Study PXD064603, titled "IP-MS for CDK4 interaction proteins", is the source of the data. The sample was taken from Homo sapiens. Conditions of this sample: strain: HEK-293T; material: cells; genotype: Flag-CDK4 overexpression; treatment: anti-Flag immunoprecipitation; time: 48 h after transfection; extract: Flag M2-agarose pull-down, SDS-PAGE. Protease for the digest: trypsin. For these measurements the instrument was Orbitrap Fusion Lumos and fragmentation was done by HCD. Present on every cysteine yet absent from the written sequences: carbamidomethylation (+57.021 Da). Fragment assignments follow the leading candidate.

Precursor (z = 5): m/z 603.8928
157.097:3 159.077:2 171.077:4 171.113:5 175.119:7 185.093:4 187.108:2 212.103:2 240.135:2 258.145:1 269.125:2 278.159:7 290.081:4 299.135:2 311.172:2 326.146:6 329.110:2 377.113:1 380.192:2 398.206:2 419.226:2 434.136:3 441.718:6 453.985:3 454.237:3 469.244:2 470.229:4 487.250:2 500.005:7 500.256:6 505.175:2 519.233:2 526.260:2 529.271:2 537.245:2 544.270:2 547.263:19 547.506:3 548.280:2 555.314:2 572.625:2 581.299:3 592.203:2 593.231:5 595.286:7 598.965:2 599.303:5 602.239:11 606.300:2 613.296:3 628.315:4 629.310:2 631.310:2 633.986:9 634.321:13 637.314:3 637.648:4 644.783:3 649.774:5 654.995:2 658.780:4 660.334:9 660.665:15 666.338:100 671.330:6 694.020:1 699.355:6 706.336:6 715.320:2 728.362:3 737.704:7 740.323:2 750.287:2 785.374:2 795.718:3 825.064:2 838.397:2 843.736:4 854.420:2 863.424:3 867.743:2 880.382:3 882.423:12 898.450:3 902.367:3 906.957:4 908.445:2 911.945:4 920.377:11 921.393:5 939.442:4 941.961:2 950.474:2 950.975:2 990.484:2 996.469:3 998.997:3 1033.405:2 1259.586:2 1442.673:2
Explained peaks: no assignments
Sequence: no confident match